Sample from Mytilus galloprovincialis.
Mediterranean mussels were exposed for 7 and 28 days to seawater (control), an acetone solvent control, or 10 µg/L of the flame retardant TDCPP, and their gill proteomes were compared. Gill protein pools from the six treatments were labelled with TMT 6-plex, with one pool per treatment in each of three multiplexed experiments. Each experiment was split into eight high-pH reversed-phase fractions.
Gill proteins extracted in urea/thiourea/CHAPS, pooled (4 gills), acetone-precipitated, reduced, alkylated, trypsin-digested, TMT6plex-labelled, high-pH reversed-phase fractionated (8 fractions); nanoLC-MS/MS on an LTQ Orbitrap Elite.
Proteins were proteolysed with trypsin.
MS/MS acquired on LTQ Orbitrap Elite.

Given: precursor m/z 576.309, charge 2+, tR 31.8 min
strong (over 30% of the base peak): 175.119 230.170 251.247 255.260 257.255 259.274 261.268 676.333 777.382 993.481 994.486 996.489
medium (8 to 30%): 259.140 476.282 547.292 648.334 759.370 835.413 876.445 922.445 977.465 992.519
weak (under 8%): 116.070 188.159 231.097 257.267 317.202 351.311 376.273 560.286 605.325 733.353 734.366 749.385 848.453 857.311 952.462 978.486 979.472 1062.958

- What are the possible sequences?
  [TMT6plex]-STEETVTR - 99%

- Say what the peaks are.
  y1 at 175.119, y4 at 476.282, y5 at 605.325, y6 at 734.366, y7 at 835.413, b1 at 317.202, b3 at 547.292, b4 at 676.333, b5 at 777.382, b6 at 876.445, y2-17 at 259.140, b5-18 at 759.370, a4 at 648.334, a5 at 749.385, a6 at 848.453, cleaved tag at 230.170

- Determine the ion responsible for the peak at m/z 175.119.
  For m/z 175.119, the assignment is y1: the last residue (R), charge 1+.

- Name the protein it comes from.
  Lamin B (MGAL_10B030651, A0A8B6EC67), residues 84 to 91.